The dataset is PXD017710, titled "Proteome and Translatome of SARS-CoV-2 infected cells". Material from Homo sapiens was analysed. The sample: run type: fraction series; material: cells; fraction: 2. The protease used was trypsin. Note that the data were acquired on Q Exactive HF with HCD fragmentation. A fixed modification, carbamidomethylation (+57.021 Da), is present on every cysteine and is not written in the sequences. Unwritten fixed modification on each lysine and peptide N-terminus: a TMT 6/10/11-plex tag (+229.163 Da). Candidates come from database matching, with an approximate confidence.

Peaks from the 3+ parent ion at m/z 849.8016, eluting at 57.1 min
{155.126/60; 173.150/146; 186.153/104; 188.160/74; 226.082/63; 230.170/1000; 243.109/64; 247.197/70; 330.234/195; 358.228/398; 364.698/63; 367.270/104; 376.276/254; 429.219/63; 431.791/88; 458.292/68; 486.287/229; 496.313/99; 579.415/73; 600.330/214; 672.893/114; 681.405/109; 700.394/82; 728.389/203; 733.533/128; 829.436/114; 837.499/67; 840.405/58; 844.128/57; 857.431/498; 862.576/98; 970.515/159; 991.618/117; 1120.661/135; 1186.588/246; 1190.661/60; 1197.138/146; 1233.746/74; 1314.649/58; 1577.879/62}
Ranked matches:
1) QQNQEITDQLEEEKK | 0.99
Modified residues: only the fixed ones | Precursor error: +1.3 ppm | Explained intensity: 84% | Bonds covered: 13 of 14 | Source protein: Golgin subfamily A member 2 (GOLGA2, Q08379) | Location: 189-203 | Protein's organism: Homo sapiens
Matched peaks:
- y1, 376.276
- y2, 733.533
- y2^2, 367.270
- y3, 862.576
- y3^2, 431.791
- y4, 991.618
- y4^2, 496.313
- y5, 1120.661
- y6, 1233.746
- y7^2, 681.405
- y9, 1577.879
- b1, 358.228
- b2, 486.287
- b3, 600.330
- b4, 728.389
- b5, 857.431
- b6, 970.515
- b8, 1186.588
- b9, 1314.649
- y7-17^2, 672.893
- b5-17, 840.405
- a1, 330.234
- a2, 458.292
- a4, 700.394
- a5, 829.436
- p-17^3, 844.128
- internal-QN, 243.109
- cleaved tag, 230.170